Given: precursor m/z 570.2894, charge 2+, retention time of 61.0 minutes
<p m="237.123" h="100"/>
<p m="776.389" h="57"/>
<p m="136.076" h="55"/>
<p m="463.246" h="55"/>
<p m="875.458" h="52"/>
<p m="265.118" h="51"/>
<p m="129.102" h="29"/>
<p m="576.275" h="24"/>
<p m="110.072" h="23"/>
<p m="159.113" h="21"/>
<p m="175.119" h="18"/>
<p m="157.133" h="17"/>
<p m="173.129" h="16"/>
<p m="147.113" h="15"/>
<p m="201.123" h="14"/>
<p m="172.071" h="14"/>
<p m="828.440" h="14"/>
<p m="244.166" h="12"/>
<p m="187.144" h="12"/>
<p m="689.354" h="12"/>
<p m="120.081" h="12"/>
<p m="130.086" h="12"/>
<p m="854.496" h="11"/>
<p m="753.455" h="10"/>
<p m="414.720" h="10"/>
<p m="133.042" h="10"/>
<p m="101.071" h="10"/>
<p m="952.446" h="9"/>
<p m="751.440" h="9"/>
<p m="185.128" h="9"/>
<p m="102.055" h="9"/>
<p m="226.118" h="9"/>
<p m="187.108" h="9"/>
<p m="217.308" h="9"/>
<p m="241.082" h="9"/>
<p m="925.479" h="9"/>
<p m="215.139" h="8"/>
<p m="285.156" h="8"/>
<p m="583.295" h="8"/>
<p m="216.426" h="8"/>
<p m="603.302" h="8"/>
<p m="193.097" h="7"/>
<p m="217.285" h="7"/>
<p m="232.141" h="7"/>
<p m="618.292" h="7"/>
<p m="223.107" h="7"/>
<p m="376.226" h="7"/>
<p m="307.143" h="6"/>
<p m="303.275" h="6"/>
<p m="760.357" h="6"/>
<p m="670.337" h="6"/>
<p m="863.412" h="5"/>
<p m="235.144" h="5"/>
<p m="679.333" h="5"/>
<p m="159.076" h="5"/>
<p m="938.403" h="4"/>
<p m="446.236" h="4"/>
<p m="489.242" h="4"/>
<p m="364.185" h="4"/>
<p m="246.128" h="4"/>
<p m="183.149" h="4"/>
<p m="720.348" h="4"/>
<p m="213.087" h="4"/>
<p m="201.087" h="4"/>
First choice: TYVSLSQEGR
Reliability: 0.99
Calculated mass: 1138.5619 Da
Explained intensity: 50%
Protein: Cytosolic acyl coenzyme A thioester hydrolase (ACOT7, O00154)
Location: 331-340
Observed mass: 1138.564 Da
Specificity: one end was not made by the enzyme
Annotated peaks:
237.123  a2
776.389  y7
136.076  immonium Y
875.458  y8
265.118  b2
576.275  y5
159.113  int VS-CO
175.119  y1
173.129  int SL-CO
201.123  int SL
689.354  y6
101.071  immonium Q
102.055  immonium E
187.108  int VS
232.141  y2
489.242  y4
364.185  b3

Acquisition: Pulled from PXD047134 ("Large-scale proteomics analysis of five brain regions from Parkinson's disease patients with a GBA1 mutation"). Sample species: Homo sapiens. Sample conditions: material: brain tissue; clinical group: control. Proteins were subjected to digestion with trypsin. The instrument was Q Exactive HF, and the fragmentation method was HCD.